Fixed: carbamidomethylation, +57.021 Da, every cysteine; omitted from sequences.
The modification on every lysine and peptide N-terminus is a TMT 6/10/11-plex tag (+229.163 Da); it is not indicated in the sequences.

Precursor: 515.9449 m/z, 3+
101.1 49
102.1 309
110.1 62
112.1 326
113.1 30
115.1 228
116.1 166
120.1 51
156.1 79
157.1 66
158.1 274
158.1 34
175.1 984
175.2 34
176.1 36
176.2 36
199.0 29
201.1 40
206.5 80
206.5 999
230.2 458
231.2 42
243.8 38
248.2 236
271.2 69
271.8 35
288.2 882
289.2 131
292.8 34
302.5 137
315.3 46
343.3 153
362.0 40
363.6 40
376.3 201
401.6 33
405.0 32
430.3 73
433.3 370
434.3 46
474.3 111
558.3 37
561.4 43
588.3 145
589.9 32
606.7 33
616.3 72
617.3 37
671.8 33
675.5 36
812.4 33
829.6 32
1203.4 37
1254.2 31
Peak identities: 175.1 is y1, 288.2 is y2, 474.3 is y4, 588.3 is y5, 343.3 is b1, 430.3 is b2, 558.3 is b3, 158.1 is y1-NH3, 271.2 is y2-NH3, 812.4 is b5-NH3, 315.3 is a1
Proposed peptide: ISQRDENGELR, 90%; or SFNRHCNLIR, 5%
More than one sequence is compatible with the scan.
Modified residues: only the fixed ones
Chemical formula: C60[13C]4H109N20[15N]O23
Theoretical neutral mass: 1544.8110 Da
Share of listed intensity explained: 36%
Backbone bonds with an ion: 7 of 10
Measured neutral mass: 1544.813 Da
Order not shown by the fragments: R4-E6, G8-E9

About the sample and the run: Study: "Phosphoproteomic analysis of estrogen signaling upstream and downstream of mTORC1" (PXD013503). Source species: Homo sapiens. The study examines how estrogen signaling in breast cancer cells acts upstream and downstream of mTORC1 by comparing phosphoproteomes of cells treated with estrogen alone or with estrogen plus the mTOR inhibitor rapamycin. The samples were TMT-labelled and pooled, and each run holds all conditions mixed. Conditions of this sample: strain: MCF-7; material: cells; mixed conditions: estrogen; estrogen plus rapamycin. The experiment used Q Exactive as its mass spectrometer. Expect fragment mass errors of up to 0.5 m/z.